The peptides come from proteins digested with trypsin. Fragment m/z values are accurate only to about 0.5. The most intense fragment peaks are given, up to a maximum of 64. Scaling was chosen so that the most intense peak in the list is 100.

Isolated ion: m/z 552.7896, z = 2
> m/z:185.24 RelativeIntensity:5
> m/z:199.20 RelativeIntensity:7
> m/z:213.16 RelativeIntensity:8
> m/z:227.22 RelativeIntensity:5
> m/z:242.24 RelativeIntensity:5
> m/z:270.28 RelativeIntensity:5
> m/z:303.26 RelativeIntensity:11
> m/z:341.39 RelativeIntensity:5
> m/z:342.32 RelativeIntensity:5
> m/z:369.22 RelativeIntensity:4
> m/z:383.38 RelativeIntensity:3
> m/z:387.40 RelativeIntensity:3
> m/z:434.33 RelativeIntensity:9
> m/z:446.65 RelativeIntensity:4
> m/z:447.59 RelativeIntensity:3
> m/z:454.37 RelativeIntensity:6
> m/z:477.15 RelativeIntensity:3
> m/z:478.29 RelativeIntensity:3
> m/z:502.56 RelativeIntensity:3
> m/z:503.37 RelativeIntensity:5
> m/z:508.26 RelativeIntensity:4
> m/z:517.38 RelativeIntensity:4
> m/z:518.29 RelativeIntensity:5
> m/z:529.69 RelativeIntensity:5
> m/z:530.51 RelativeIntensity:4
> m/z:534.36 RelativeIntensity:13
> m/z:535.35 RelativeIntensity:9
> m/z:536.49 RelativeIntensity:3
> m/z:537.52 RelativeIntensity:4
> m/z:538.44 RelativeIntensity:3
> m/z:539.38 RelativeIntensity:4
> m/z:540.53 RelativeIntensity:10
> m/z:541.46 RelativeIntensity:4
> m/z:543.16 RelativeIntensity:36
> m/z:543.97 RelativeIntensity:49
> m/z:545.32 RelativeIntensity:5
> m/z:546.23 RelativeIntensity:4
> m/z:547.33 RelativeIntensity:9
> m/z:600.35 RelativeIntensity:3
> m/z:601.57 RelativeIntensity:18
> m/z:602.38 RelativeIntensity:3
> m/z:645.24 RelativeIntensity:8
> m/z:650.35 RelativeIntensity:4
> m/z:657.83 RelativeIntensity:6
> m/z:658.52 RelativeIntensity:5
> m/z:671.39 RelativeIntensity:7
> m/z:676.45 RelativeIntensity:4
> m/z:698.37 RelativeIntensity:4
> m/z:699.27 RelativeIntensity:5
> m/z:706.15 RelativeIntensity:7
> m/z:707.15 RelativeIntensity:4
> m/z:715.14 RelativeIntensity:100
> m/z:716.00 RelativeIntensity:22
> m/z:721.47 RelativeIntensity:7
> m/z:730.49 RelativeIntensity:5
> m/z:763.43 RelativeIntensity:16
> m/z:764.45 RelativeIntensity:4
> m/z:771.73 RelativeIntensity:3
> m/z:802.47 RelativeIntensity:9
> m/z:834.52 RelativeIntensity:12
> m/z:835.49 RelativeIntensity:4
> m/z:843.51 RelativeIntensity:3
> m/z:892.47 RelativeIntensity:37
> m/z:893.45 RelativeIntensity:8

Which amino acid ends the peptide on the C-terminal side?
Arginine (R)

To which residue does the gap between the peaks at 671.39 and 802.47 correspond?
With a residue mass of 131.04, methionine (M) matches the gap of 131.08.

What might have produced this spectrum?
* VLESEIMGAR | 99%

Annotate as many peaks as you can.
185.24 -> a2; 213.16 -> b2; 303.26 -> y3; 434.33 -> y4; 543.97 -> p-H2O++; 547.33 -> y5; 671.39 -> b6; 676.45 -> y6; 763.43 -> y7; 764.45 -> y7 isotope; 802.47 -> b7; 892.47 -> y8; 893.45 -> y8 isotope

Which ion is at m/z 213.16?
m/z 213.16 is labelled b2, which refers to the first 2 residues (VL), charge 1+.

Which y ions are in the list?
y3, y4, y5, y6, y7 and y8.